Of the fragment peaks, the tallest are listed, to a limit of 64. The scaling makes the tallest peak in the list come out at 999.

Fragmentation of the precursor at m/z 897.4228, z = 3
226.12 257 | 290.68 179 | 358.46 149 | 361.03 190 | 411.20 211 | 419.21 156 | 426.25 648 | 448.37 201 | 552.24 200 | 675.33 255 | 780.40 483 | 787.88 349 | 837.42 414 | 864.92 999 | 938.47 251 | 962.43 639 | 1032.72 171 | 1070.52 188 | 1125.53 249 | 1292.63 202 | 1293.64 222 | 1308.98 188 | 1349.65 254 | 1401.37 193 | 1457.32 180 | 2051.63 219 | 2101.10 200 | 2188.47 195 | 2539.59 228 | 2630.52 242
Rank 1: GDPGPAGPQGQPGPQGPAGETGPAGEPGPR
Est. probability: 0.90
Modifications: none | Chemical formula: C113H172N36O41 | Calculated monoisotopic mass: 2689.2481 Da | Precursor mass error: -0.6 ppm | Matched intensity: 68% | Bonds covered: 9 of 29 | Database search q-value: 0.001 | Order not shown by the fragments: G1-G7, P8-Q11, P12-G13, P14-Q15, P17-E20, P23-E26, P27-R30
Marked peaks: internal PQ = 226.12 | internal PQGQ = 411.20 | y9^2 = 419.21 | y4 = 426.25 | b7 = 552.24 | y15^2 = 675.33 | y8 = 780.40 | y17^2 = 787.88 | y9 = 837.42 | y19^2 = 864.92 | y10 = 938.47 | b11 = 962.43 | y25-17^2 = 1125.53 | y14 = 1292.63 | y14+i = 1293.64 | y15 = 1349.65

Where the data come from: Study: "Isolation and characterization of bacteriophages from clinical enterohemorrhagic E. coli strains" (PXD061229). Eight temperate bacteriophages isolated from clinical enterohemorrhagic E. coli isolates were characterized by genome sequencing, electron microscopy and receptor identification. Proteomics of CsCl-purified phage particles confirmed which predicted phage proteins are present in the virions. Each run is one purified phage. The sample: organism: Escherichia phage; strain: phi315; material: CsCl-purified phage particles; shiga toxin gene: absent. Cleavage enzyme: trypsin. Instrument used: Orbitrap Fusion Lumos. Fragmentation used: HCD.